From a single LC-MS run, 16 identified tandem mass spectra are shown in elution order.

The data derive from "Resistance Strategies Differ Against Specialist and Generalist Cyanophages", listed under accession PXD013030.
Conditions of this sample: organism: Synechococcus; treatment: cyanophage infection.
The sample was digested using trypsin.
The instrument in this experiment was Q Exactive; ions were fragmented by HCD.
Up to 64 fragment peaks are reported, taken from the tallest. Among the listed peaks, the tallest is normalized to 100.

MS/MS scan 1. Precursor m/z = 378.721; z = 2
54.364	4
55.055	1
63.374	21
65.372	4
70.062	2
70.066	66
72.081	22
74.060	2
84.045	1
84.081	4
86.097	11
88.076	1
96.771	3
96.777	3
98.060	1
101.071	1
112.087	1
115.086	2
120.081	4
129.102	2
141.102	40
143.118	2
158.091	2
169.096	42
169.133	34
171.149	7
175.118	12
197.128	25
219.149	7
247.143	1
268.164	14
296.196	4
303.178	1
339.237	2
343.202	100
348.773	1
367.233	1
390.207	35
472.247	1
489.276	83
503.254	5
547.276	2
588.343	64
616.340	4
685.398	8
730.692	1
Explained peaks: y1 at 175.118 | y2 at 303.178 | y3 at 390.207 | y4 at 489.276 | y5 at 588.343 | y6 at 685.398 | y6++ at 343.202 | b2 at 169.096 | b3 at 268.164 | b4 at 367.233 | y1-NH3 at 158.091 | y4-NH3 at 472.247 | a2 at 141.102 | a4 at 339.237 | internal-PV-CO at 169.133 | internal-PV at 197.128 | internal-PVV at 296.196 | imm P at 70.066 | imm V at 72.081 | imm Q-NH3 at 84.045 | imm Q at 101.071 | imm R-NH3 at 112.087
Putative peptide: APVVSQR
Probability correct: 0.99
PTMs: none | Monoisotopic mass: 755.4290 Da | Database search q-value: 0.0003

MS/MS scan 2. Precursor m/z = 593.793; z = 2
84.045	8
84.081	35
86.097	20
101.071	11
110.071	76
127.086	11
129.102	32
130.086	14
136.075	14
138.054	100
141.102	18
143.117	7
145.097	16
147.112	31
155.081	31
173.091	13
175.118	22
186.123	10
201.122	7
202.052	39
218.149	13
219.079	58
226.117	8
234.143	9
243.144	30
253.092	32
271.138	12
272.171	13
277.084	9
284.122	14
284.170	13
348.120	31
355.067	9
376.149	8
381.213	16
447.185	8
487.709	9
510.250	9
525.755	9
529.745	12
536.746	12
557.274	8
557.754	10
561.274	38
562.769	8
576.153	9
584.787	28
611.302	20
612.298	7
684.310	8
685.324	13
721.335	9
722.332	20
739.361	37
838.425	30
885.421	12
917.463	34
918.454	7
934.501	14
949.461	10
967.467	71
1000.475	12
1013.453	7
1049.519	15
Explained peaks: y1 at 147.112 | y2 at 284.170 | y8 at 934.501 | y9 at 1049.519 | b2 at 253.092 | y1-H2O at 129.102 | y1-NH3 at 130.086 | y8-NH3 at 917.463 | prec-H2O++ at 584.787 | imm K-NH3 at 84.081 | imm L/I at 86.097 | imm H at 110.071
Putative peptide: HDSTFTLTHK
Probability correct: 0.90
PTMs: none | Monoisotopic mass: 1185.5778 Da | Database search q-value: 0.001

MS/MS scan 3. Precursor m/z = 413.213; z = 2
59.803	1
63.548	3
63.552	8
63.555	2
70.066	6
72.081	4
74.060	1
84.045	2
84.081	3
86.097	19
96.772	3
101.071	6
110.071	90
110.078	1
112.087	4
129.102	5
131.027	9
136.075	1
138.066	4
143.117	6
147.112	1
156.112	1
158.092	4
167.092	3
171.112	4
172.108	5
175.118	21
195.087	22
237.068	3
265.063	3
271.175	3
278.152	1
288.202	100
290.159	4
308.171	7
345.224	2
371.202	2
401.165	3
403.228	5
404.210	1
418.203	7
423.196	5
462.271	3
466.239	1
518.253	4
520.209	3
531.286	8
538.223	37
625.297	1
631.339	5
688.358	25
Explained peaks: y1 at 175.118 | y2 at 288.202 | y3 at 403.228 | y4 at 518.253 | y5 at 631.339 | y6 at 688.358 | b2 at 195.087 | b3 at 308.171 | b4 at 423.196 | b5 at 538.223 | y1-NH3 at 158.092 | y2-NH3 at 271.175 | b3-H2O at 290.159 | b5-H2O at 520.209 | a2 at 167.092 | prec-H2O++ at 404.210 | internal-GI-CO at 143.117 | internal-GI at 171.112 | internal-GIDD at 401.165 | imm L/I at 86.097 | imm H at 110.071 | imm R-NH3 at 112.087
Putative peptide: HGIDDIR
Probability correct: 0.99
PTMs: none | Monoisotopic mass: 824.4141 Da | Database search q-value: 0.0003

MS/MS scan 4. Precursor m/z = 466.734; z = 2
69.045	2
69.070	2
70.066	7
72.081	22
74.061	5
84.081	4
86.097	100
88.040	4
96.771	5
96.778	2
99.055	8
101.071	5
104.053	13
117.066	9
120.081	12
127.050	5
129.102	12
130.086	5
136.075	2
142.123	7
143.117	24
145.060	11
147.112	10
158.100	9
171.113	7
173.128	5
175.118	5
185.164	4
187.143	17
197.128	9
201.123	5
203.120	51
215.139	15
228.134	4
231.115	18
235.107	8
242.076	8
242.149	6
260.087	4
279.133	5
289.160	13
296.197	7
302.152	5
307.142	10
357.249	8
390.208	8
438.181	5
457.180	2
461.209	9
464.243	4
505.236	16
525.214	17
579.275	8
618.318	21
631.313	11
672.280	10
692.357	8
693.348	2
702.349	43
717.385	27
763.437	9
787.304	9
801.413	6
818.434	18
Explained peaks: y1 at 175.118 | y2 at 289.160 | y4 at 461.209 | y6 at 631.313 | y7 at 702.349 | y8 at 801.413 | b2 at 231.115 | b3 at 302.152 | y5-NH3++ at 279.133 | a2 at 203.120 | internal-VA-CO at 143.117 | internal-VA at 171.113 | internal-VAG at 228.134 | internal-AGL at 242.149 | imm V at 72.081 | imm L/I at 86.097 | imm D at 88.040 | imm M at 104.053
Putative peptide: MVAGLGDNR
Probability correct: 0.99
PTMs: none | Monoisotopic mass: 931.4546 Da | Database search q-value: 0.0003

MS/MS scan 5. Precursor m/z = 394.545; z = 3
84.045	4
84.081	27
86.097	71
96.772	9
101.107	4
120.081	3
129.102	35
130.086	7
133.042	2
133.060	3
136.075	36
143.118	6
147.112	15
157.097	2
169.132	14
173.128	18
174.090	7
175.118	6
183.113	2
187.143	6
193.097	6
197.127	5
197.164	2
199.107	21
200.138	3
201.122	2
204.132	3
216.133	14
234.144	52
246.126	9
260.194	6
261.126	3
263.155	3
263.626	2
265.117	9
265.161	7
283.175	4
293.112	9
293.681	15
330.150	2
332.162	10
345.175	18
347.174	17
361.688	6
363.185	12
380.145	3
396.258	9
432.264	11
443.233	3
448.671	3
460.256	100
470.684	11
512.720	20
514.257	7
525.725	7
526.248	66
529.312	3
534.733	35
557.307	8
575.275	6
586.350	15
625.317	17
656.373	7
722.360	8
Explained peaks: y1 at 147.112 | y2 at 234.144 | y3 at 363.185 | y4 at 526.248 | y4++ at 263.626 | y5 at 625.317 | y6++ at 361.688 | b2 at 200.138 | b3 at 347.174 | b3++ at 174.090 | b4 at 460.256 | b5 at 557.307 | b6 at 656.373 | y1-H2O at 129.102 | y1-NH3 at 130.086 | y2-H2O at 216.133 | y3-H2O at 345.175 | b2-NH3 at 183.113 | b3-CH4SO at 283.175 | b3-NH3 at 330.150 | b4-CH4SO at 396.258 | b4-NH3 at 443.233 | a1 at 101.107 | a4 at 432.264 | a5 at 529.312 | internal-PV-CO at 169.132 | internal-PV at 197.127 | internal-M(+15.99)L at 261.126 | internal-YE-CO at 265.117 | internal-YE at 293.112 | internal-AM(+15.99)L at 332.162 | internal-YES at 380.145 | imm E-H2O at 84.045 | imm K-NH3 at 84.081 | imm L/I at 86.097 | imm Y at 136.075
Putative peptide: KAM(+15.99)LPVYESK
Probability correct: 0.99
PTMs: oxidation on M3 | Monoisotopic mass: 1180.6162 Da | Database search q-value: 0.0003

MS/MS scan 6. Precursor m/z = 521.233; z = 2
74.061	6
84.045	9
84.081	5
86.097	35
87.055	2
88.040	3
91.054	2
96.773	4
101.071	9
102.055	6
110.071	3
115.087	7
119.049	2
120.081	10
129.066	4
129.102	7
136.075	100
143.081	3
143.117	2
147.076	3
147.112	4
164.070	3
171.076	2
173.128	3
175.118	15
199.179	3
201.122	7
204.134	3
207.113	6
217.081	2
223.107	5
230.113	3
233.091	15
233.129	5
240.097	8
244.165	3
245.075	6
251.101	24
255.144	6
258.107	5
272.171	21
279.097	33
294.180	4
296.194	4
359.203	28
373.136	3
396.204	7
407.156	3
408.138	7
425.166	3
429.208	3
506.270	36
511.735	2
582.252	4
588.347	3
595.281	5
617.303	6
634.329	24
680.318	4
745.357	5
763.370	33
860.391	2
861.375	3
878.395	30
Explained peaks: y1 at 175.118 | y2 at 272.171 | y3 at 359.203 | y4 at 506.270 | y5 at 634.329 | y6 at 763.370 | y7 at 878.395 | b2 at 279.097 | b3 at 408.138 | y2-NH3 at 255.144 | y5-NH3 at 617.303 | y6-H2O at 745.357 | y7-H2O at 860.391 | y7-NH3 at 861.375 | a2 at 251.101 | internal-DE-CO at 217.081 | internal-EQ-CO at 230.113 | internal-EQ-H2O at 240.097 | internal-DE at 245.075 | internal-EQ at 258.107 | internal-DEQ at 373.136 | imm E-H2O at 84.045 | imm D at 88.040 | imm Q at 101.071 | imm E at 102.055 | imm F at 120.081 | imm Y at 136.075
Putative peptide: YDEQFSPR
Probability correct: 0.99
PTMs: none | Monoisotopic mass: 1040.4563 Da | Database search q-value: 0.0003

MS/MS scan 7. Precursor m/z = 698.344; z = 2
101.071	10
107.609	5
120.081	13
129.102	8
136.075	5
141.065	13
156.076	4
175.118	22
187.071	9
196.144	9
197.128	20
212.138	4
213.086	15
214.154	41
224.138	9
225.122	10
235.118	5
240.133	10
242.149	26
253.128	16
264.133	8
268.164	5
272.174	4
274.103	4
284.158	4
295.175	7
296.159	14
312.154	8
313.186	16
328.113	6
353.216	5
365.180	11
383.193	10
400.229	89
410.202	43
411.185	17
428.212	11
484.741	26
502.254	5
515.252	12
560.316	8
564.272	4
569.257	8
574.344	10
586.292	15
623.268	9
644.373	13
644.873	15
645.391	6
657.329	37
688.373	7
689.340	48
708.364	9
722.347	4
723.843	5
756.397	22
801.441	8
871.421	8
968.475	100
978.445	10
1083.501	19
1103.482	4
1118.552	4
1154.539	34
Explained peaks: y1 at 175.118 | y3 at 400.229 | y4 at 515.252 | y5 at 586.292 | y6 at 657.329 | y7 at 756.397 | y8 at 871.421 | y9 at 968.475 | y9++ at 484.741 | y10 at 1083.501 | y11 at 1154.539 | b2 at 242.149 | b3 at 313.186 | b4 at 428.212 | b2-H2O at 224.138 | b2-NH3 at 225.122 | b3-H2O at 295.175 | b3-NH3 at 296.159 | b4-H2O at 410.202 | b4-NH3 at 411.185 | b6-NH3 at 623.268 | b10-H2O at 978.445 | a1 at 101.071 | a2 at 214.154 | prec-H2O++ at 689.340 | internal-AD at 187.071 | internal-DP at 213.086 | internal-PDV at 312.154 | internal-DPD at 328.113 | internal-PDVA at 383.193 | internal-PDVAAD at 569.257
Putative peptide: QLADPDVAADPQR
Probability correct: 0.99
PTMs: none | Monoisotopic mass: 1394.6790 Da | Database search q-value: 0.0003

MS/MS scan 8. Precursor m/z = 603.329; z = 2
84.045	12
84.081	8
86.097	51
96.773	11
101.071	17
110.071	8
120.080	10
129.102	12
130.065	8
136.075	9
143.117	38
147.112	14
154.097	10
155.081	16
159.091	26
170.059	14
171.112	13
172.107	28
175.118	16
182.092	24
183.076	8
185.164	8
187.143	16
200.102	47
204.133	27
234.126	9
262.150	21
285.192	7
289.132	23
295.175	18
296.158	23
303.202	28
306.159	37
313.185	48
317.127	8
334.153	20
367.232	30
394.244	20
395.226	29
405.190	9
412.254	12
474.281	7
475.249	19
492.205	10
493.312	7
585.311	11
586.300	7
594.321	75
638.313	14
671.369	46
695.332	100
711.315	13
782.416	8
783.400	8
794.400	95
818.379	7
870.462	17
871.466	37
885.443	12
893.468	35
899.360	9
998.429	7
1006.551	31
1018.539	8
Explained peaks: y1 at 147.112 | y2 at 204.133 | y3 at 303.202 | y5 at 475.249 | y6 at 638.313 | y7 at 695.332 | y8 at 794.400 | y9 at 893.468 | y10 at 1006.551 | b2 at 200.102 | b3 at 313.185 | b4 at 412.254 | y1-H2O at 129.102 | b2-H2O at 182.092 | b2-NH3 at 183.076 | b3-H2O at 295.175 | b3-NH3 at 296.158 | b4-H2O at 394.244 | b4-NH3 at 395.226 | b5-H2O at 493.312 | b9-H2O at 885.443 | a1 at 101.071 | a2 at 172.107 | a3 at 285.192 | prec-H2O++ at 594.321 | imm Q-NH3 at 84.045 | imm K-NH3 at 84.081 | imm L/I at 86.097 | imm Y at 136.075
Putative peptide: QALVVGYGDVGK
Probability correct: 0.99
PTMs: none | Monoisotopic mass: 1204.6452 Da | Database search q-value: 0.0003

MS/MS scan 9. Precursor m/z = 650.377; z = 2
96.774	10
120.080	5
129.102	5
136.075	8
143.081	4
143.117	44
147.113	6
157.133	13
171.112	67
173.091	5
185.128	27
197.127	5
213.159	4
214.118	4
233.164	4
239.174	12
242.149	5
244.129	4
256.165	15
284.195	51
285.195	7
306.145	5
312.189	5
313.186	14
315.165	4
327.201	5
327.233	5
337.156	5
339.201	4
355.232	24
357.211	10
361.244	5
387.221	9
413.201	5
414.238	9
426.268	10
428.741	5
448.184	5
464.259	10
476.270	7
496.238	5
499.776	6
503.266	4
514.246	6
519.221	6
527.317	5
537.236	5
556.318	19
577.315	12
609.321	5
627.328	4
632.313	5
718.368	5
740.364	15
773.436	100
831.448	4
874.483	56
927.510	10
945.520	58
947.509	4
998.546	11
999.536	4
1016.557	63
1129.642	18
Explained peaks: y1 at 147.113 | y3 at 361.244 | y4 at 476.270 | y5 at 577.315 | y7 at 773.436 | y7++ at 387.221 | y8 at 874.483 | y9 at 945.520 | y10 at 1016.557 | y11 at 1129.642 | b2 at 171.112 | b3 at 284.195 | b4 at 355.232 | b5 at 426.268 | b6 at 527.317 | y1-H2O at 129.102 | y8-H2O++ at 428.741 | y9-H2O at 927.510 | y9-H2O++ at 464.259 | y10-H2O at 998.546 | y10-NH3 at 999.536 | y10-H2O++ at 499.776 | y11-H2O++ at 556.318 | a2 at 143.117 | internal-AA at 143.081 | internal-IA-CO at 157.133 | internal-AT at 173.091 | internal-IA at 185.128 | internal-PV at 197.127 | internal-VI at 213.159 | internal-AAT at 244.129 | internal-IAA at 256.165 | internal-IAAT at 357.211 | internal-PVTD at 413.201 | internal-PVTDT at 514.246 | internal-PVTDTI at 627.328
Putative peptide: AVIAATPVTDTIK
Probability correct: 0.99
PTMs: none | Monoisotopic mass: 1298.7446 Da | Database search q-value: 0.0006

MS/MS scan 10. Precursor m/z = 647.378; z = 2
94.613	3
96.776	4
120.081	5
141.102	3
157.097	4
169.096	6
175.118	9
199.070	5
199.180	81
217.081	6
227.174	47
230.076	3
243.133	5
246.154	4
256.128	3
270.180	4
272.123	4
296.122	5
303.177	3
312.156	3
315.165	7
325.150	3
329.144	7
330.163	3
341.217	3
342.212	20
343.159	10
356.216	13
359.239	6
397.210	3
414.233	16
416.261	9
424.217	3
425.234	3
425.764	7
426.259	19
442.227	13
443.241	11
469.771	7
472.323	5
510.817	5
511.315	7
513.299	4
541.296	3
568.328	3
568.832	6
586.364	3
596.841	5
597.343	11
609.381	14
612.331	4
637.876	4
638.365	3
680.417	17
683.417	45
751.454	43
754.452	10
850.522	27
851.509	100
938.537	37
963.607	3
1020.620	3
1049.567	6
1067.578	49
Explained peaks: y1 at 175.118 | y2 at 303.177 | y3 at 416.261 | y5 at 586.364 | y6 at 683.417 | y6++ at 342.212 | y7 at 754.452 | y8 at 851.509 | y8++ at 426.259 | y9 at 938.537 | y9++ at 469.771 | y10 at 1067.578 | b2 at 227.174 | b3 at 356.216 | y10-H2O at 1049.567 | b4-H2O at 425.234 | a2 at 199.180 | prec-H2O++ at 638.365 | internal-PA-CO at 141.102 | internal-PA at 169.096 | internal-ES-H2O at 199.070 | internal-ES at 217.081 | internal-IE at 243.133 | internal-SPA at 256.128 | internal-IES-H2O at 312.156 | internal-IES at 330.163
Putative peptide: LIESPAPGIIQR
Probability correct: 0.99
PTMs: none | Monoisotopic mass: 1292.7452 Da | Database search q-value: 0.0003

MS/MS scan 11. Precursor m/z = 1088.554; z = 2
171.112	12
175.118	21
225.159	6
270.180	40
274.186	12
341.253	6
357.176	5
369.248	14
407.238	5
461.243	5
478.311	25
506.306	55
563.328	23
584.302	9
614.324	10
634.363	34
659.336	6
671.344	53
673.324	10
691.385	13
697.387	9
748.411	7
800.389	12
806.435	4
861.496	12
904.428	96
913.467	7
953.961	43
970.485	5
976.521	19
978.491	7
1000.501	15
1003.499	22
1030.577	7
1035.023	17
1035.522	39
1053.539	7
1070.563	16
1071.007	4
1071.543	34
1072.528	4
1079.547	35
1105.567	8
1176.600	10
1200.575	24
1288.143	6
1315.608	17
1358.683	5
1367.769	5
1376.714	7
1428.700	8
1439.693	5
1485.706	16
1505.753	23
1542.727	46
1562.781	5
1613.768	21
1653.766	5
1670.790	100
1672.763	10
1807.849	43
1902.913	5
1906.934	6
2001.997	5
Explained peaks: y1 at 175.118 | y2 at 274.186 | y5 at 614.324 | y6 at 671.344 | y7 at 800.389 | y8 at 913.467 | y9 at 1000.501 | y10 at 1071.543 | y11 at 1200.575 | y12 at 1315.608 | y13 at 1428.700 | y14 at 1485.706 | y15 at 1542.727 | y16 at 1613.768 | y17 at 1670.790 | y18 at 1807.849 | y18++ at 904.428 | y19 at 1906.934 | y19++ at 953.961 | y20++ at 1003.499 | b2 at 171.112 | b3 at 270.180 | b4 at 369.248 | b5 at 506.306 | b6 at 563.328 | b7 at 634.363 | b8 at 691.385 | b9 at 748.411 | b10 at 861.496 | b11 at 976.521 | b12 at 1105.567 | b13 at 1176.600 | b15 at 1376.714 | b16 at 1505.753 | b17 at 1562.781 | b20 at 1902.913 | b21 at 2001.997 | y10-H2O at 1053.539 | y17-NH3 at 1653.766 | a4 at 341.253 | a5 at 478.311 | prec-H2O++ at 1079.547
Putative peptide: AVVVHGAGGLDEASLEGPNEVR
Probability correct: 0.99
PTMs: none | Monoisotopic mass: 2175.0920 Da | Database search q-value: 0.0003

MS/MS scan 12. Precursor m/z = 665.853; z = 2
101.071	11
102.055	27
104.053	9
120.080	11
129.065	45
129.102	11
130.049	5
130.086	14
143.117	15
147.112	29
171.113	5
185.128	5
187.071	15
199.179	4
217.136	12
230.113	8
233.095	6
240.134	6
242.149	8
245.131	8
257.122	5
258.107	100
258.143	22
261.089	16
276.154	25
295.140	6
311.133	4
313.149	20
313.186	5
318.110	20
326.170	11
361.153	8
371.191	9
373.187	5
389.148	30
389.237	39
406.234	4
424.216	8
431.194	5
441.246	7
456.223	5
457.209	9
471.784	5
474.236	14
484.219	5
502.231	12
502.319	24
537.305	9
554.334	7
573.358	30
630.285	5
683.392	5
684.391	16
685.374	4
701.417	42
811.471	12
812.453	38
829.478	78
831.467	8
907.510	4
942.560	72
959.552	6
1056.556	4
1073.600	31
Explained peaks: y1 at 147.112 | y2 at 276.154 | y3 at 389.237 | y4 at 502.319 | y5 at 573.358 | y6 at 701.417 | y7 at 829.478 | y8 at 942.560 | y8++ at 471.784 | y9 at 1073.600 | y9++ at 537.305 | b2 at 129.065 | b3 at 258.107 | b4 at 389.148 | b5 at 502.231 | b6 at 630.285 | y1-H2O at 129.102 | y1-NH3 at 130.086 | y2-H2O at 258.143 | y6-NH3 at 684.391 | y7-H2O at 811.471 | y7-NH3 at 812.453 | y7-H2O++ at 406.234 | b5-H2O at 484.219 | a2 at 101.071 | a3 at 230.113 | a4 at 361.153 | a5 at 474.236 | internal-AL at 185.128 | internal-GE at 187.071 | internal-ML-CO at 217.136 | internal-EM-CO at 233.095 | internal-LQ at 242.149 | internal-ML at 245.131 | internal-QQ at 257.122 | internal-EM at 261.089 | internal-QAL at 313.186 | internal-GEM at 318.110 | internal-MLQ at 373.187 | internal-GEML at 431.194 | internal-LQQA at 441.246 | imm E at 102.055 | imm M at 104.053
Putative peptide: AGEMLQQALLEK
Probability correct: 0.99
PTMs: none | Monoisotopic mass: 1329.6962 Da | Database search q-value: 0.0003

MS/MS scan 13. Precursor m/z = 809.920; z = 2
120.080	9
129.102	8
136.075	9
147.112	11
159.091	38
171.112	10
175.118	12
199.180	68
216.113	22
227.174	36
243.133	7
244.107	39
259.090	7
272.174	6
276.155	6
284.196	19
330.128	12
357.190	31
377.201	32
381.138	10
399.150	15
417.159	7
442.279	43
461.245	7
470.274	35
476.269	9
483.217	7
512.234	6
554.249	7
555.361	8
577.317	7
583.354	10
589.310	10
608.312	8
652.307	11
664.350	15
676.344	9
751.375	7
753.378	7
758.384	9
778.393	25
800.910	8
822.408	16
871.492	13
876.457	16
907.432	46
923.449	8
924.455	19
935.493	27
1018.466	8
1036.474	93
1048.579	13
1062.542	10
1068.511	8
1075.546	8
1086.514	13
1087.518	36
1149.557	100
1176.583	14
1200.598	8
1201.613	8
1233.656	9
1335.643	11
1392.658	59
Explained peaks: y1 at 147.112 | y2 at 276.155 | y3 at 377.201 | y4 at 476.269 | y5 at 577.317 | y6 at 664.350 | y7 at 778.393 | y8 at 907.432 | y9 at 1036.474 | y10 at 1149.557 | y11 at 1335.643 | y12 at 1392.658 | y13++ at 753.378 | b2 at 227.174 | b3 at 284.196 | b4 at 470.274 | b5 at 583.354 | y1-H2O at 129.102 | y9-H2O at 1018.466 | a2 at 199.180 | a4 at 442.279 | a5 at 555.361 | prec-H2O++ at 800.910 | internal-LG at 171.112 | internal-GW-CO at 216.113 | internal-LE at 243.133 | internal-GW at 244.107 | internal-EE at 259.090 | internal-LGW at 357.190 | imm W at 159.091
Putative peptide: LLGWLEENSTVTEK
Probability correct: 0.99
PTMs: none | Monoisotopic mass: 1617.8250 Da | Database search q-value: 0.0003

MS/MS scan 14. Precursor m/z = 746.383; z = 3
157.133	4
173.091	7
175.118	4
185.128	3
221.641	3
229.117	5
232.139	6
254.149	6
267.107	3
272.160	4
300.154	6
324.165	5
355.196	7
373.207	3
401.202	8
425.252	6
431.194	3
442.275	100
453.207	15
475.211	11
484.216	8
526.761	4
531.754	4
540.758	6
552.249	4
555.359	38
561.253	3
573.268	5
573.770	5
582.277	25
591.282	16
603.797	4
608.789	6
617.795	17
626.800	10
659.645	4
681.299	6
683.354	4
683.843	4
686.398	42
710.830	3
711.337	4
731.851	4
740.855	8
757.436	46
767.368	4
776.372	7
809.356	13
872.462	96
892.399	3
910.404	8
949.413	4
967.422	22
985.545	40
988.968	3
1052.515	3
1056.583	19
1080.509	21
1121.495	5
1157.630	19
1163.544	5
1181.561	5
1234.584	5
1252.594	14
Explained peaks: y1 at 175.118 | y2 at 232.139 | y4 at 442.275 | y4++ at 221.641 | y5 at 555.359 | y6 at 686.398 | y7 at 757.436 | y8 at 872.462 | y9 at 985.545 | y10 at 1056.583 | y11 at 1157.630 | b3 at 324.165 | b4 at 453.207 | b6 at 681.299 | b7 at 809.356 | b8 at 910.404 | b9 at 967.422 | b9++ at 484.216 | b10 at 1080.509 | b10++ at 540.758 | b11 at 1181.561 | b11++ at 591.282 | b12 at 1252.594 | b12++ at 626.800 | b14++ at 740.855 | b15++ at 776.372 | y4-NH3 at 425.252 | b8-H2O at 892.399 | b9-H2O at 949.413 | b9-H2O++ at 475.211 | b10-H2O++ at 531.754 | b11-H2O at 1163.544 | b11-H2O++ at 582.277 | b12-H2O at 1234.584 | b12-H2O++ at 617.795 | b14-H2O++ at 731.851 | b15-H2O++ at 767.368 | a10 at 1052.515 | internal-AI-CO at 157.133 | internal-TA at 173.091 | internal-AI at 185.128 | internal-ID at 229.117 | internal-TGI-H2O at 254.149 | internal-HE at 267.107 | internal-TGI at 272.160 | internal-AID at 300.154 | internal-TGIT at 373.207 | internal-TAID at 401.202 | internal-IDAM at 431.194
Putative peptide: SVHEPMQTGITAIDAMIPIGR
Probability correct: 0.99
PTMs: none | Monoisotopic mass: 2236.1344 Da | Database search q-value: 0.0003

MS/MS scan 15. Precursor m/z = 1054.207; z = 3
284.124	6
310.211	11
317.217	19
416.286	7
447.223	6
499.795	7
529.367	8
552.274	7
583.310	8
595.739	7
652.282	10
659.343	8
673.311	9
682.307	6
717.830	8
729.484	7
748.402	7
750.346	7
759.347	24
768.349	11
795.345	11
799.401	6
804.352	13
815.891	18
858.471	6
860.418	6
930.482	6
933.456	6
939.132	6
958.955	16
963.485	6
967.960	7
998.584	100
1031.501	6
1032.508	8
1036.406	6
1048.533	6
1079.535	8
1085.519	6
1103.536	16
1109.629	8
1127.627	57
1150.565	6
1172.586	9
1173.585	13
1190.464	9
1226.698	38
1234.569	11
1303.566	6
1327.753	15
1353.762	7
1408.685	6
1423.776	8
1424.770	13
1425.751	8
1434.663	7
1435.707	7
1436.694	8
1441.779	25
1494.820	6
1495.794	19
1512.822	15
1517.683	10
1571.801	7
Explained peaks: y3 at 317.217 | y4 at 416.286 | y5 at 529.367 | y7 at 729.484 | y10 at 998.584 | y10++ at 499.795 | y11 at 1127.627 | y12 at 1226.698 | y13 at 1327.753 | y14 at 1441.779 | y15 at 1512.822 | b6 at 659.343 | b11 at 1032.508 | b12 at 1103.536 | b13 at 1234.569 | b15 at 1434.663 | y11-H2O at 1109.629 | y14-H2O at 1423.776 | y14-NH3 at 1424.770 | y15-H2O at 1494.820 | y15-NH3 at 1495.794 | y15-NH3++ at 748.402 | y29-NH3++ at 1408.685 | b3-H2O at 310.211 | b8-H2O at 799.401 | b12-H2O at 1085.519 | b16-H2O at 1517.683 | prec-NH3+++ at 1048.533 | internal-EPG at 284.124 | internal-PGDTVL at 583.310
Putative peptide: LTLPM(+15.99)SGTGSAAMEATLANTVEPGDTVLVAVK
Probability correct: 0.99
PTMs: oxidation on M5 | Monoisotopic mass: 3159.6043 Da | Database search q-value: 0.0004

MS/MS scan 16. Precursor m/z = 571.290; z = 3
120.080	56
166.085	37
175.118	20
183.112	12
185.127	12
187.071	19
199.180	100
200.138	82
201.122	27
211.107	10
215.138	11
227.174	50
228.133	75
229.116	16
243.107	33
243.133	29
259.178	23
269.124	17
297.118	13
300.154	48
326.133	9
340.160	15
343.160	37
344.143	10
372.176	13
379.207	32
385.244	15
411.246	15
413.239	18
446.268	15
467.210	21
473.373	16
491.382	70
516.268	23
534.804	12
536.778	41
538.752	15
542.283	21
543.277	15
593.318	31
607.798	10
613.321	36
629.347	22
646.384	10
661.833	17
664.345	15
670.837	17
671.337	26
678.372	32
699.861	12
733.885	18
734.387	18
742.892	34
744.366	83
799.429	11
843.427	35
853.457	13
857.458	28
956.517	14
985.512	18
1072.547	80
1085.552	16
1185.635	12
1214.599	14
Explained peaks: y1 at 175.118 | y3 at 411.246 | y4 at 542.283 | y5 at 613.321 | y6 at 744.366 | y7 at 843.427 | y8 at 956.517 | y9 at 1085.552 | y9++ at 543.277 | y10 at 1214.599 | y10++ at 607.798 | y11++ at 664.345 | y12++ at 699.861 | b3 at 243.107 | b4-NH3 at 297.118 | internal-LEE at 372.176
Putative peptide: AGNAALEELVMAMHVR
Probability correct: 0.99
PTMs: none | Monoisotopic mass: 1710.8545 Da | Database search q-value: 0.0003